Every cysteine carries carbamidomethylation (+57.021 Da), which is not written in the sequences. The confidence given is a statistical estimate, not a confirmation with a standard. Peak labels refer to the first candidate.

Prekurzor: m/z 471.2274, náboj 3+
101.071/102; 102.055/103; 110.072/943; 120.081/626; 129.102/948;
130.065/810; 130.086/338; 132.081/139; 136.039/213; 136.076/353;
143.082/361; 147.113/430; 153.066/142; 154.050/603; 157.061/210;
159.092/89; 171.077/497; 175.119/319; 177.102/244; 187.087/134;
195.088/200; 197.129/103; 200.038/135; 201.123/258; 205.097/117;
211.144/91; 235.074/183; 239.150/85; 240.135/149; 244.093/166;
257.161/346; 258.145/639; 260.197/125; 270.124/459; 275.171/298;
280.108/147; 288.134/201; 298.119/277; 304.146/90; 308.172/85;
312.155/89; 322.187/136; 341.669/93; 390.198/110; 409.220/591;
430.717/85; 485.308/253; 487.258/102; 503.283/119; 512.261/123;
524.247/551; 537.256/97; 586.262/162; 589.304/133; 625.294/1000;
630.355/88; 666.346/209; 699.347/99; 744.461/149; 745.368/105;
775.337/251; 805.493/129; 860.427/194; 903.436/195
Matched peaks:
- y1, 147.113
- y2, 275.171
- y3, 390.198
- y4, 503.283
- y5, 666.346
- y7, 860.427
- y7^2+, 430.717
- y8^2+, 487.258
- y10^2+, 589.304
- b2, 235.074
- y1-H2O, 129.102
- y1-NH3, 130.086
- y2-H2O, 257.161
- y2-NH3, 258.145
- y3-NH3^2+, 187.087
- b2-CH4SO, 171.077
- internal IGH, 308.172
- immonium Q, 101.071
- immonium H, 110.072
- immonium F, 120.081
- immonium Y, 136.076
Candidate: SM(ox)GFIGHYLDQK
Confidence: 0.99
Chemical formula: C63H94N16O19S
Calculated mass: 1410.6602 Da
Protein match: ATP-citrate synthase (Acly, Q91V92)
Location: 1056-1067
Species: Mus musculus
Neutral mass: 1410.660 Da
Residues the ladder does not order: S1-M2, G3-F4, G6-H7

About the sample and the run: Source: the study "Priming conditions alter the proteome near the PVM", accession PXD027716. Origin (species): Mus musculus. Methanol-fixed infected cells (2 h post-infection) stained for GBP2 and T. gondii; AutoSTOMP 2-photon photo-biotinylation of target regions; urea/SDS lysis, streptavidin bead enrichment, SDS elution, trypsin digestion; label-free LC-MS/MS on Q Exactive HF. Recorded for this sample: strain: T. gondii ME49 expressing GFP and luciferase; material: bone marrow-derived dendritic cells; treatment: Toxoplasma gondii infection; time: 2 h post-infection. Proteolysis: trypsin. The fragmentation method was HCD, and the measurements were made on Q Exactive HF.